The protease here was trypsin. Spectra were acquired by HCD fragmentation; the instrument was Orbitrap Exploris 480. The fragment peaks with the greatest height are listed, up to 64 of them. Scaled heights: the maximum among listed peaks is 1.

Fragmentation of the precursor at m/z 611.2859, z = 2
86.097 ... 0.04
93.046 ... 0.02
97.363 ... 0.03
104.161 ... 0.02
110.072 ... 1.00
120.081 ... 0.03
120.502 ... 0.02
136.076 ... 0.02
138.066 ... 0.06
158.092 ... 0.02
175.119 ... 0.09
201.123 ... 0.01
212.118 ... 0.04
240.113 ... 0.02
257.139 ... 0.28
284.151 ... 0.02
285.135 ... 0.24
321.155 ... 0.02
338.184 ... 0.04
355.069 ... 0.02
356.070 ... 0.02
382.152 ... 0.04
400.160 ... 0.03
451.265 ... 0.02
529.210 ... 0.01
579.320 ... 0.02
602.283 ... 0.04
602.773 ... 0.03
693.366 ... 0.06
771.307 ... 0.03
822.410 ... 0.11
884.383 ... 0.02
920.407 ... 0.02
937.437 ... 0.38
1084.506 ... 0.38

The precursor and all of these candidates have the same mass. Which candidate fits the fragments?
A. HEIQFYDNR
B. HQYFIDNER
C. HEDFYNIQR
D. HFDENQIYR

Answer: D, HFDENQIYR.

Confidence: 99%
Assignments:
110.072 Imm-H
1084.506 y8
937.437 y7
257.139 a2
285.135 b2
822.410 y6
175.119 y1
693.366 y5
382.152 b3-18
602.283 precursor-18(2+)
86.097 Imm-L/I
338.184 y2
120.081 Imm-F
602.773 precursor-17(2+)
771.307 b6
400.160 b3
321.155 y2-17
884.383 b7
136.076 Imm-Y
579.320 y4
158.092 y1-17
920.407 y7-17
451.265 y3
529.210 b4